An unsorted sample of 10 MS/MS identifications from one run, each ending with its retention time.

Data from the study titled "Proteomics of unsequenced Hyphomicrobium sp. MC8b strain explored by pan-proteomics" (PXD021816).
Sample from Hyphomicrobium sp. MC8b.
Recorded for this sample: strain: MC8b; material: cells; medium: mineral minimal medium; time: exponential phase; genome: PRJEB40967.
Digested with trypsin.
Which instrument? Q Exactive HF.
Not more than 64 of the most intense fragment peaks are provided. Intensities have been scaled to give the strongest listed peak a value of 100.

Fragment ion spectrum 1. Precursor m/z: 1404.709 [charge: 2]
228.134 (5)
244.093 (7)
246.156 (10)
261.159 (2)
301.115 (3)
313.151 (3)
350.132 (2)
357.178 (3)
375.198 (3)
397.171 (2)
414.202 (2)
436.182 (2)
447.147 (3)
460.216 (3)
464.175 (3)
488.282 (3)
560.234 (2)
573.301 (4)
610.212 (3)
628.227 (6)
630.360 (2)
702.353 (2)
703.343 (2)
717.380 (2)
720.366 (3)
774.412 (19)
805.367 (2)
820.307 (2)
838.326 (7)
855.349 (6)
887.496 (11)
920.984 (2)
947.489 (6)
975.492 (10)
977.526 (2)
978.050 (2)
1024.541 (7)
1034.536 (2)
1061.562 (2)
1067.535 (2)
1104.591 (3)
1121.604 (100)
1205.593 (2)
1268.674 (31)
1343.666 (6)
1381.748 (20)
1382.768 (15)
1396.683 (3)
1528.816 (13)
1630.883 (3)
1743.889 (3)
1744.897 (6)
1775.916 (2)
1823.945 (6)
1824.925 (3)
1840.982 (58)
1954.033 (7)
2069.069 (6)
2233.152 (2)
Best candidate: INEGYYDLPNTFLFPHLGSAAIEAR [almost certain]
Fragment annotation:
| m/z | ion |
|---|---|
| 228.134 | b2 |
| 244.093 | NE internal |
| 246.156 | y2 |
| 261.159 | FL internal |
| 301.115 | NEG internal |
| 313.151 | PNT internal |
| 350.132 | EGY internal |
| 357.178 | b3 |
| 375.198 | y3 |
| 397.171 | b4-NH3 |
| 414.202 | b4 |
| 460.216 | PNTF internal |
| 464.175 | NEGY internal |
| 488.282 | y4 |
| 560.234 | b5-NH3 |
| 573.301 | PNTFL internal |
| 630.360 | y6 |
| 717.380 | y7 |
| 720.366 | PNTFLF internal |
| 774.412 | y8 |
| 838.326 | b7-NH3 |
| 855.349 | b7 |
| 887.496 | y9 |
| 920.984 | y17 2+ |
| 977.526 | y18 2+ |
| 1024.541 | y10 |
| 1104.591 | y11-NH3 |
| 1121.604 | y11 |
| 1268.674 | y12 |
| 1381.748 | y13 |
| 1528.816 | y14 |
| 1743.889 | y16 |
| 1744.897 | y16 isotope |
| 1823.945 | y17-NH3 |
| 1840.982 | y17 |
| 1954.033 | y18 |
| 2069.069 | y19 |
RT (min): 82.5

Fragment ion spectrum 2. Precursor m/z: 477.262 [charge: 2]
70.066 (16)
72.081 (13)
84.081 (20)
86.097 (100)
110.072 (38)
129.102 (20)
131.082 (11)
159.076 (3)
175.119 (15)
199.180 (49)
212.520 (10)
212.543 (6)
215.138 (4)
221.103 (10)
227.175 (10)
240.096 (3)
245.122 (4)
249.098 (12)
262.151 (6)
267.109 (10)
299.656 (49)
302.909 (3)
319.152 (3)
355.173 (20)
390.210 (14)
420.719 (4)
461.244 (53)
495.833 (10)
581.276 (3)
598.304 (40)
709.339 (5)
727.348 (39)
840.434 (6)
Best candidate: LLEHAQSR [almost certain]
Fragment annotation:
| m/z | ion |
|---|---|
| 86.097 | L/I immonium |
| 110.072 | H immonium |
| 175.119 | y1 |
| 199.180 | a2 |
| 227.175 | b2 |
| 245.122 | y2-NH3 |
| 249.098 | EH-H2O internal |
| 262.151 | y2 |
| 267.109 | EH internal |
| 299.656 | y5 2+ |
| 355.173 | y6-H2O 2+ |
| 390.210 | y3 |
| 420.719 | y7 2+ |
| 461.244 | y4 |
| 581.276 | y5-NH3 |
| 598.304 | y5 |
| 709.339 | y6-H2O |
| 727.348 | y6 |
| 840.434 | y7 |
RT (min): 8.6

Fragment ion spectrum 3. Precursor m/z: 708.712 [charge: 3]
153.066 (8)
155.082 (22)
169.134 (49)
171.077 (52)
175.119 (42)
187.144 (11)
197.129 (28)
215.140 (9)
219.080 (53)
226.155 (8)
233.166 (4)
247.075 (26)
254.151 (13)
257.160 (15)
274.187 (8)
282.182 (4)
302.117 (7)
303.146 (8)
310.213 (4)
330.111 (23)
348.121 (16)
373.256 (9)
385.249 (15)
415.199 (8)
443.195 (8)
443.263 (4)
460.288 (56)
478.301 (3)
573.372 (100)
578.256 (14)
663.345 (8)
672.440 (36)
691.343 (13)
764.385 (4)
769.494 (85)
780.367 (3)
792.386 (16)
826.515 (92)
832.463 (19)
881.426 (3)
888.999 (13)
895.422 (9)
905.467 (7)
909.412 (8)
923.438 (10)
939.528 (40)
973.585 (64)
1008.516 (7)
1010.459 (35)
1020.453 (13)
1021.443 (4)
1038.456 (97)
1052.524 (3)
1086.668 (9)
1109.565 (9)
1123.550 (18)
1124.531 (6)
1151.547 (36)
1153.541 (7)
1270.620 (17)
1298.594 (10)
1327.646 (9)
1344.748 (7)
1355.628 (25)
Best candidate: DMTIYREEIFGPVLSVVR [almost certain]
Fragment annotation:
| m/z | ion |
|---|---|
| 155.082 | GP internal |
| 169.134 | PV-CO internal |
| 175.119 | y1 |
| 187.144 | TI-CO internal |
| 197.129 | PV internal |
| 215.140 | TI internal |
| 219.080 | a2 |
| 247.075 | b2 |
| 254.151 | GPV internal |
| 257.160 | y2-NH3 |
| 274.187 | y2 |
| 310.213 | PVL internal |
| 330.111 | b3-H2O |
| 348.121 | b3 |
| 373.256 | y3 |
| 385.249 | y7 2+ |
| 443.195 | b4-H2O |
| 443.263 | y4-NH3 |
| 460.288 | y4 |
| 573.372 | y5 |
| 578.256 | YREE internal |
| 672.440 | y6 |
| 769.494 | y7 |
| 780.367 | b6 |
| 826.515 | y8 |
| 832.463 | y14 2+ |
| 888.999 | y15 2+ |
| 909.412 | b7 |
| 939.528 | y16 2+ |
| 973.585 | y9 |
| 1010.459 | a8 |
| 1020.453 | b8-H2O |
| 1038.456 | b8 |
| 1086.668 | y10 |
| 1123.550 | a9 |
| 1151.547 | b9 |
| 1344.748 | y12 |
| 1355.628 | b11 |
RT (min): 83.7

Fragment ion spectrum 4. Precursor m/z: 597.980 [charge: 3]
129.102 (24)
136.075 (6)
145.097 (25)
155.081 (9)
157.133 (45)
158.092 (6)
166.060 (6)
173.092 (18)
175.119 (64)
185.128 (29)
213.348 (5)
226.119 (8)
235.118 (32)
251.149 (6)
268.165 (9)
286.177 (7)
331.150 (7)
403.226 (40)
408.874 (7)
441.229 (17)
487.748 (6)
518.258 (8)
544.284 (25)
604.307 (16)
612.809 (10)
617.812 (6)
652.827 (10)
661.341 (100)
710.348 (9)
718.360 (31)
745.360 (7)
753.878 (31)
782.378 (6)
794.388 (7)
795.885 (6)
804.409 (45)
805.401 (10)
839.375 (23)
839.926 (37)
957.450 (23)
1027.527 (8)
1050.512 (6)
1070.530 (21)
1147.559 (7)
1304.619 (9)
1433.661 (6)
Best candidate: IATANPHLYHRDVER [almost certain]
Fragment annotation:
| m/z | ion |
|---|---|
| 136.075 | Y immonium |
| 145.097 | AT-CO internal |
| 155.081 | AT-H2O internal |
| 157.133 | a2 |
| 158.092 | y1-NH3 |
| 173.092 | AT internal |
| 175.119 | y1 |
| 185.128 | b2 |
| 235.118 | PH internal |
| 251.149 | HL internal |
| 268.165 | b3-H2O |
| 286.177 | b3 |
| 403.226 | y3 |
| 487.748 | y7 2+ |
| 518.258 | y4 |
| 544.284 | y8 2+ |
| 604.307 | y9-NH3 2+ |
| 612.809 | y9 2+ |
| 652.827 | y10-NH3 2+ |
| 661.341 | y10 2+ |
| 718.360 | y11 2+ |
| 745.360 | y12-NH3 2+ |
| 753.878 | y12 2+ |
| 794.388 | y6-NH3 |
| 795.885 | y13-NH3 2+ |
| 804.409 | y13 2+ |
| 839.926 | y14 2+ |
| 957.450 | y7-NH3 |
| 1070.530 | y8-NH3 |
RT (min): 16.6

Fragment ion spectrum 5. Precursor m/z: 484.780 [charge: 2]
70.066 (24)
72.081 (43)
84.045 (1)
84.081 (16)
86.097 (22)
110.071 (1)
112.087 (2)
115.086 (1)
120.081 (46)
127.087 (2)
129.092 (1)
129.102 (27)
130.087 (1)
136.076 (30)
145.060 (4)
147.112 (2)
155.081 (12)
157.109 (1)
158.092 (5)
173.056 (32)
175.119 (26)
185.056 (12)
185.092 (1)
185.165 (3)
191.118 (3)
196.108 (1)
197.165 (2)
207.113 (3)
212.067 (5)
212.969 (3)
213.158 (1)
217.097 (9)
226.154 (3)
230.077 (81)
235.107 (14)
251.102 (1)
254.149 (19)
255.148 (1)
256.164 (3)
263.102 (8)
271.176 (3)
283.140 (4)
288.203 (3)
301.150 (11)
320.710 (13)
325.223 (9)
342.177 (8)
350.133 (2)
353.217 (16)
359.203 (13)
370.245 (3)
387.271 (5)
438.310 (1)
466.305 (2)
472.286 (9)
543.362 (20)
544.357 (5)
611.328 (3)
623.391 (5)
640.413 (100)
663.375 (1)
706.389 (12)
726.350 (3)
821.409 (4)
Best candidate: DGGVPGVVIR [almost certain]
Fragment annotation:
| m/z | ion |
|---|---|
| 70.066 | P immonium |
| 72.081 | V immonium |
| 86.097 | L/I immonium |
| 112.087 | R-NH3 immonium |
| 127.087 | PG-CO internal |
| 145.060 | a2 |
| 155.081 | PG internal |
| 157.109 | y1-H2O |
| 158.092 | y1-NH3 |
| 173.056 | b2 |
| 175.119 | y1 |
| 185.165 | VI-CO internal |
| 212.067 | b3-H2O |
| 213.158 | VI internal |
| 230.077 | b3 |
| 254.149 | GVP internal |
| 256.164 | GVV internal |
| 271.176 | y2-NH3 |
| 288.203 | y2 |
| 320.710 | y6 2+ |
| 353.217 | VPGV internal |
| 370.245 | y7 2+ |
| 387.271 | y3 |
| 466.305 | PGVVI internal |
| 543.362 | y5 |
| 623.391 | y6-NH3 |
| 640.413 | y6 |
RT (min): 49.1

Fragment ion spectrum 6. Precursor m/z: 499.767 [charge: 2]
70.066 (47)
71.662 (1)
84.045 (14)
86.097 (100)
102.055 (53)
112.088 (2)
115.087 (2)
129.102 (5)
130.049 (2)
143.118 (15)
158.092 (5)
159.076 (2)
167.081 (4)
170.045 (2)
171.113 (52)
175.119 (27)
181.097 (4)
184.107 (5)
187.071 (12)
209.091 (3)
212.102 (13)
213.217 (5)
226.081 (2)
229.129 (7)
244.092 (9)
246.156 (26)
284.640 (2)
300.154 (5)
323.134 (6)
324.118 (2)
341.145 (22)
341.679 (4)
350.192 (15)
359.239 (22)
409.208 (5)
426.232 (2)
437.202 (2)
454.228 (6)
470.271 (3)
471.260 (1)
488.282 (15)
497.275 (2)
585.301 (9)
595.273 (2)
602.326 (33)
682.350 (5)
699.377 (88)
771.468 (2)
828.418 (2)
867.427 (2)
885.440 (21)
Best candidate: LGEPNEIAR [almost certain]
Fragment annotation:
| m/z | ion |
|---|---|
| 70.066 | P immonium |
| 84.045 | E-H2O immonium |
| 86.097 | L/I immonium |
| 102.055 | E immonium |
| 112.088 | R-NH3 immonium |
| 143.118 | a2 |
| 158.092 | y1-NH3 |
| 159.076 | GE-CO internal |
| 171.113 | b2 |
| 175.119 | y1 |
| 184.107 | PN-CO internal |
| 187.071 | GE internal |
| 212.102 | PN internal |
| 226.081 | NE-H2O internal |
| 229.129 | y2-NH3 |
| 244.092 | NE internal |
| 246.156 | y2 |
| 300.154 | b3 |
| 323.134 | EPN-H2O internal |
| 341.145 | EPN internal |
| 341.679 | y6-NH3 2+ |
| 350.192 | y6 2+ |
| 359.239 | y3 |
| 454.228 | PNEI internal |
| 470.271 | y4-H2O |
| 471.260 | y4-NH3 |
| 488.282 | y4 |
| 585.301 | y5-NH3 |
| 602.326 | y5 |
| 682.350 | y6-NH3 |
| 699.377 | y6 |
| 828.418 | y7 |
| 867.427 | y8-H2O |
| 885.440 | y8 |
RT (min): 27.1

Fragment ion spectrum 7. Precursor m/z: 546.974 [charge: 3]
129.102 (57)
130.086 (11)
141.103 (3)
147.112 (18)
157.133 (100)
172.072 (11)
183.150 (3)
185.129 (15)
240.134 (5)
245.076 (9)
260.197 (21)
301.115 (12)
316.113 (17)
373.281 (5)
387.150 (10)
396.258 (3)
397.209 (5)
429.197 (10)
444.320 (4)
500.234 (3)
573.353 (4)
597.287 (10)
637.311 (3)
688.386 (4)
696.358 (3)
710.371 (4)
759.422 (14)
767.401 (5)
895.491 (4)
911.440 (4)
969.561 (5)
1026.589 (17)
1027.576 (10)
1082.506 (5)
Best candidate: ALNGEKGPLADEAIIK [almost certain]
Fragment annotation:
| m/z | ion |
|---|---|
| 129.102 | y1-H2O |
| 130.086 | y1-NH3 |
| 147.112 | y1 |
| 157.133 | a2 |
| 172.072 | NG internal |
| 185.129 | b2 |
| 245.076 | DE internal |
| 260.197 | y2 |
| 301.115 | NGE internal |
| 316.113 | ADE internal |
| 373.281 | y3 |
| 387.150 | ADEA internal |
| 396.258 | KGPL internal |
| 397.209 | PLAD internal |
| 429.197 | LADE internal |
| 444.320 | y4 |
| 573.353 | y5 |
| 597.287 | PLADEA internal |
| 688.386 | y6 |
| 759.422 | y7 |
| 767.401 | b8 |
| 969.561 | y9 |
| 1026.589 | y10 |
RT (min): 46.1

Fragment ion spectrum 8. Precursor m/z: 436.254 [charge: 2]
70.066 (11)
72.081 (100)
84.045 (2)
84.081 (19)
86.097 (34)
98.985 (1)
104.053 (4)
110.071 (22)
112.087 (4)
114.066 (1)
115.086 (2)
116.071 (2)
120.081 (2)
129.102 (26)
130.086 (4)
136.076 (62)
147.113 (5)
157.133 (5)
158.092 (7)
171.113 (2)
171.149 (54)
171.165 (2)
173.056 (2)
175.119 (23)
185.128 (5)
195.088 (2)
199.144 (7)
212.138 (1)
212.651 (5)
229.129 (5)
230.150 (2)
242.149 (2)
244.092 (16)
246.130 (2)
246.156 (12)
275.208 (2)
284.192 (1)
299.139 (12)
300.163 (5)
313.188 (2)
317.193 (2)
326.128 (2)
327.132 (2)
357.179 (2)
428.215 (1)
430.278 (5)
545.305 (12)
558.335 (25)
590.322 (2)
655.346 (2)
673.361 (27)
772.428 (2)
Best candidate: VVDGALAAR [almost certain]
Fragment annotation:
| m/z | ion |
|---|---|
| 72.081 | V immonium |
| 86.097 | L/I immonium |
| 112.087 | R-NH3 immonium |
| 157.133 | AL-CO internal |
| 158.092 | y1-NH3 |
| 171.149 | a2 |
| 173.056 | DG internal |
| 175.119 | y1 |
| 185.128 | AL internal |
| 199.144 | b2 |
| 229.129 | y2-NH3 |
| 242.149 | GAL internal |
| 244.092 | DGA internal |
| 246.156 | y2 |
| 300.163 | y3-NH3 |
| 313.188 | GALA internal |
| 317.193 | y3 |
| 357.179 | DGAL internal |
| 430.278 | y4 |
| 558.335 | y6 |
| 655.346 | y7-H2O |
| 673.361 | y7 |
| 772.428 | y8 |
RT (min): 23.0

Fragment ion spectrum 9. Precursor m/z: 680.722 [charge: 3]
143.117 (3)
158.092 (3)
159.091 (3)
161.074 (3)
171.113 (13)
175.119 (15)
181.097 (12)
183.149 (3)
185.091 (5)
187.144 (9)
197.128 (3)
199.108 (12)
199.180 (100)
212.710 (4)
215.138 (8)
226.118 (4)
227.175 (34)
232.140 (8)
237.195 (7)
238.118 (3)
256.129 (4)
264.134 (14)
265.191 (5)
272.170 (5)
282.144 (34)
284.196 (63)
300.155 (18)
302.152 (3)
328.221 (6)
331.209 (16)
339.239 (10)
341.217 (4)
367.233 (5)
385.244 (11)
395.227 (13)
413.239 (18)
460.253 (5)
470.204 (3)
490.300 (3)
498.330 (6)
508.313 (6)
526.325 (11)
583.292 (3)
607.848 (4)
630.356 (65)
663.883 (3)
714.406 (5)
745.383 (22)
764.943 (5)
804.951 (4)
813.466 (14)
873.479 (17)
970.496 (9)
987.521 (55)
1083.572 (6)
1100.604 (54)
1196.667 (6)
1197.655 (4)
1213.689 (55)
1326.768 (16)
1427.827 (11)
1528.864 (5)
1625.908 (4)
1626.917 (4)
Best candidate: LLGMPTTILINKDGLEVGR [almost certain]
Fragment annotation:
| m/z | ion |
|---|---|
| 143.117 | LG-CO internal |
| 158.092 | y1-NH3 |
| 171.113 | LG internal |
| 175.119 | y1 |
| 181.097 | PT-H2O internal |
| 187.144 | TI-CO internal |
| 197.128 | TI-H2O internal |
| 199.108 | PT internal |
| 199.180 | a2 |
| 215.138 | TI internal |
| 227.175 | b2 |
| 232.140 | y2 |
| 282.144 | PTT-H2O internal |
| 284.196 | b3 |
| 300.155 | PTT internal |
| 302.152 | LGM internal |
| 328.221 | TIL internal |
| 331.209 | y3 |
| 341.217 | LIN internal |
| 413.239 | PTTI internal |
| 460.253 | y4 |
| 526.325 | PTTIL internal |
| 630.356 | y6 |
| 663.883 | y12 2+ |
| 745.383 | y7 |
| 764.943 | y14 2+ |
| 804.951 | y15-NH3 2+ |
| 813.466 | y15 2+ |
| 873.479 | y8 |
| 970.496 | y9-NH3 |
| 987.521 | y9 |
| 1083.572 | y10-NH3 |
| 1100.604 | y10 |
| 1196.667 | y11-NH3 |
| 1213.689 | y11 |
| 1326.768 | y12 |
| 1427.827 | y13 |
| 1528.864 | y14 |
| 1625.908 | y15 |
| 1626.917 | y15 isotope |
RT (min): 78.0

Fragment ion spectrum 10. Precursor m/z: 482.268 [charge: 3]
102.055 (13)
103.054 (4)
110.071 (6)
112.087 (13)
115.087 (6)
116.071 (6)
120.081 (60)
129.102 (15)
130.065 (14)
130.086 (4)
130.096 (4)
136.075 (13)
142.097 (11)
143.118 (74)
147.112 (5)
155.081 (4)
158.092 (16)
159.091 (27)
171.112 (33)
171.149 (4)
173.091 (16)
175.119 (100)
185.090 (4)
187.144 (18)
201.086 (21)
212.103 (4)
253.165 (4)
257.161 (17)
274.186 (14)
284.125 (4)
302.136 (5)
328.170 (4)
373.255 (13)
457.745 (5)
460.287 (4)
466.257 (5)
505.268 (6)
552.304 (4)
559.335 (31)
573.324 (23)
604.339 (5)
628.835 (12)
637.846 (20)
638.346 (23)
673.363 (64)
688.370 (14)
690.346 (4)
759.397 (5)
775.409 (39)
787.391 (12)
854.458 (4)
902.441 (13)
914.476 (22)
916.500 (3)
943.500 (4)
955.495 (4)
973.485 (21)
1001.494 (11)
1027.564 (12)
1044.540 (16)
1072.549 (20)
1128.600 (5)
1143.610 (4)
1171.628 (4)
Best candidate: VAETLRSEWVVR [almost certain]
Fragment annotation:
| m/z | ion |
|---|---|
| 102.055 | E immonium |
| 112.087 | R-NH3 immonium |
| 143.118 | a2 |
| 158.092 | y1-NH3 |
| 159.091 | W immonium |
| 171.112 | b2 |
| 173.091 | AE-CO internal |
| 175.119 | y1 |
| 201.086 | AE internal |
| 257.161 | y2-NH3 |
| 274.186 | y2 |
| 284.125 | AET-H2O internal |
| 302.136 | AET internal |
| 373.255 | y3 |
| 457.745 | y7-NH3 2+ |
| 466.257 | y7 2+ |
| 559.335 | y4 |
| 573.324 | y9 2+ |
| 628.835 | y10-H2O 2+ |
| 637.846 | y10 2+ |
| 638.346 | y10 2+ isotope |
| 673.363 | y11 2+ |
| 688.370 | y5 |
| 775.409 | y6 |
| 914.476 | y7-NH3 |
| 1027.564 | y8-NH3 |
| 1044.540 | a9 |
| 1072.549 | b9 |
RT (min): 44.8